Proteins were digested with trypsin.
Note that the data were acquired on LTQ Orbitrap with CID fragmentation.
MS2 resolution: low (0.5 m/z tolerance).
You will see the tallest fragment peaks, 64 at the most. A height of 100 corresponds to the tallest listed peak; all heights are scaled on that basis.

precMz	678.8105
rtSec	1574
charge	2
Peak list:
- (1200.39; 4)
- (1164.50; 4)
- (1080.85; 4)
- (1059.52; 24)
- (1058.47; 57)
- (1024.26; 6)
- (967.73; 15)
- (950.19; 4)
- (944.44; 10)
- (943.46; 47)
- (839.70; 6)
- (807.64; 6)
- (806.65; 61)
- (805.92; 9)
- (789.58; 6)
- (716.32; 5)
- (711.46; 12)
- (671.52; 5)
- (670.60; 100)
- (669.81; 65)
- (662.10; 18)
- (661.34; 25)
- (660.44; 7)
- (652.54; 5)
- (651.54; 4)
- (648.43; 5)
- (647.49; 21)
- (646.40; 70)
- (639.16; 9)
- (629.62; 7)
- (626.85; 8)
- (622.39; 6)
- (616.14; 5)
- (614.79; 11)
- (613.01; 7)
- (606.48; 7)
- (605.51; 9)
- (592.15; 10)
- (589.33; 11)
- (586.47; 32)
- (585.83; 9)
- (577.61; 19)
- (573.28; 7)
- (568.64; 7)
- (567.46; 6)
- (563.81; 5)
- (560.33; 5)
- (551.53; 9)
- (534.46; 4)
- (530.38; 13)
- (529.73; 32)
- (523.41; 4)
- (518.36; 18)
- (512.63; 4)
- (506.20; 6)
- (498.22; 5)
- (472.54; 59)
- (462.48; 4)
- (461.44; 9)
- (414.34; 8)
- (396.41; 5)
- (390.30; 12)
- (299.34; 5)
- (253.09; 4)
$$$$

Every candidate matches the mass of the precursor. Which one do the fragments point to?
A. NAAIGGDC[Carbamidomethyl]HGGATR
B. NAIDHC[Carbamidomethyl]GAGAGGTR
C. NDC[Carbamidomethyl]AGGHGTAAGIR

Candidate B. How many b and y ions match? 4 for A, 20 for B and 7 for C.

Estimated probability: 0.99
Peak annotations: 390.30 is y4, 461.44 is y5, 518.36 is y6, 589.33 is y7, 646.40 is y8, 806.65 is y9, 943.46 is y10, 472.54 is y10^2+, 1058.47 is y11, 529.73 is y11^2+, 586.47 is y12^2+, 299.34 is b3, 414.34 is b4, 551.53 is b5, 711.46 is b6, 967.73 is b10, 592.15 is b13^2+, 577.61 is y12-H2O^2+, 396.41 is b4-H2O, 534.46 is b5-NH3, 1164.50 is b13-H2O, 523.41 is a5, 669.81 is precursor-H2O^2+, 647.49 is y8 M+1, 807.64 is y9 M+1, 944.44 is y10 M+1, 1059.52 is y11 M+1